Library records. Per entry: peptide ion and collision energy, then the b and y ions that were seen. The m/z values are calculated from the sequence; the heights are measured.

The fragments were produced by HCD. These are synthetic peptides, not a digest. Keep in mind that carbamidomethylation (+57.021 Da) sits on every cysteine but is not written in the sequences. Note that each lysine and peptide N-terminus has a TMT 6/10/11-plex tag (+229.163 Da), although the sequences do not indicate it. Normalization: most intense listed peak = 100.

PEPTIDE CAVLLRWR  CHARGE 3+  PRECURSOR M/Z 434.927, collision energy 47
175.119	49	y1
315.695	1	y4^2+
361.198	23	y2
372.237	2	y5^2+
390.201	100	b1
421.772	1	y6^2+
457.290	4	y7^2+
461.238	66	b2
560.306	23	b3
630.383	2	y4
673.390	4	b4
743.468	1	y5

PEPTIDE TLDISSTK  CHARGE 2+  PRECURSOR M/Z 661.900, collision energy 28
331.218	23	b1
376.276	16	y1
444.302	18	b2
477.323	7	y2
559.329	100	b3
564.355	15	y3
651.387	36	y4
672.413	25	b4
759.445	11	b5
764.472	71	y5
846.477	4	b6
879.498	17	y6
947.525	3	b7
992.583	15	y7

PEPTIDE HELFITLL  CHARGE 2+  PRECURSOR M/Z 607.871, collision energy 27
132.102	3	y1
245.186	33	y2
346.234	13	y3
378.716	40	b4^2+
435.258	37	b5^2+
485.782	100	b6^2+
496.272	3	b2
542.324	23	b7^2+
609.356	20	b3
756.424	40	b4
869.508	43	b5
970.556	33	b6

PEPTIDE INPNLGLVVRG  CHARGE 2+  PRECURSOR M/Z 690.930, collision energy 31
343.254	100	b1
457.297	67	b2
653.414	67	b10^2+
924.562	67	y9
1038.605	67	y10

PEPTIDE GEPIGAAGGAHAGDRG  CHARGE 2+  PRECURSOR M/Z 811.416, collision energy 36
232.140	44	y2
287.192	27	b1
404.189	6	y4
416.234	100	b2
475.226	7	y5
513.287	13	b3
574.307	17	b11^2+
603.802	7	y14^2+
609.825	11	b12^2+
612.285	8	y6
626.371	17	b4
683.393	15	b5
695.849	6	b14^2+
754.430	11	b6
773.900	7	b15^2+
797.365	11	y9
825.467	8	b7
868.402	17	y10
882.488	5	b8
996.461	33	y12
1010.547	25	b10
1109.545	6	y13
1147.606	9	b11
1206.597	84	y14
1390.691	9	b14

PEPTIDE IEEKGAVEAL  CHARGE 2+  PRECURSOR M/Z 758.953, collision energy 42
132.102	13	y1
203.139	9	y2
343.254	51	b1
472.297	41	b2
508.313	44	b5^2+
543.832	100	b6^2+
593.366	51	b7^2+
601.339	29	b3
657.887	59	b8^2+
693.406	12	b9^2+
916.567	8	y7
958.597	4	b4
1015.619	5	b5
1045.609	4	y8
1086.656	6	b6
1174.652	8	y9